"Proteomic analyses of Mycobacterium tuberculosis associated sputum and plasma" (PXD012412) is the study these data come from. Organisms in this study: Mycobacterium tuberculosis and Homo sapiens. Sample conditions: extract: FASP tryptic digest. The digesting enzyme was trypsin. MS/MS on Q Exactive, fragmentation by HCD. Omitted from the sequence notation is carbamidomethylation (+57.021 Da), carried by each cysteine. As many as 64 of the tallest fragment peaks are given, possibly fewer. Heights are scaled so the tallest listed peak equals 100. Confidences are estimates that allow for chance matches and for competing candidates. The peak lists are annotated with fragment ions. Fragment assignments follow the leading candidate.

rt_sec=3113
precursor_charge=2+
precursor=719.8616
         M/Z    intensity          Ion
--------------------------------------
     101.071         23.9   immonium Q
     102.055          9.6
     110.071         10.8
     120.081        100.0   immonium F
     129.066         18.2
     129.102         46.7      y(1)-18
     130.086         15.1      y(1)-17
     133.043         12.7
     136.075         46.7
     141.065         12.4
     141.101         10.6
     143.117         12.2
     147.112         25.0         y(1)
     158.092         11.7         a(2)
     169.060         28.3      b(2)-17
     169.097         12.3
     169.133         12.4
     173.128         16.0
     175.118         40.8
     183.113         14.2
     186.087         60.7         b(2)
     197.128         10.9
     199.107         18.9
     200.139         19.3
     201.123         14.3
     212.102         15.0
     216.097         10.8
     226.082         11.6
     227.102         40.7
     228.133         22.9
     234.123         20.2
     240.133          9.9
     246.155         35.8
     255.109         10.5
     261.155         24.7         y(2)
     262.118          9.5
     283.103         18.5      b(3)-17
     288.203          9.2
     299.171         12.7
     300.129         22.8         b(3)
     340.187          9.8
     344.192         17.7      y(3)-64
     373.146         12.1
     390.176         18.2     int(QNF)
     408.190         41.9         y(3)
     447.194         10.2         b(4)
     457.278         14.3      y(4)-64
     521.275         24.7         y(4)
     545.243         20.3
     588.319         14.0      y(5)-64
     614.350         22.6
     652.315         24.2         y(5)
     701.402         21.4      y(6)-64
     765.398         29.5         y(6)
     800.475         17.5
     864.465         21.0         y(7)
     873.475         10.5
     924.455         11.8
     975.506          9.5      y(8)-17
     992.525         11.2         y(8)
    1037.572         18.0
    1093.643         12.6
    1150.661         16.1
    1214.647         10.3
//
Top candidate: GQNFQVLMIM[+15.9949]NK (99%)
Molecular formula: C62H103N17O18S2
Calculated mass: 1437.7108 Da
Share of listed intensity explained: 49%
Organism: Homo sapiens
Measured neutral mass: 1437.709 Da
Order taken from the database: G1-Q2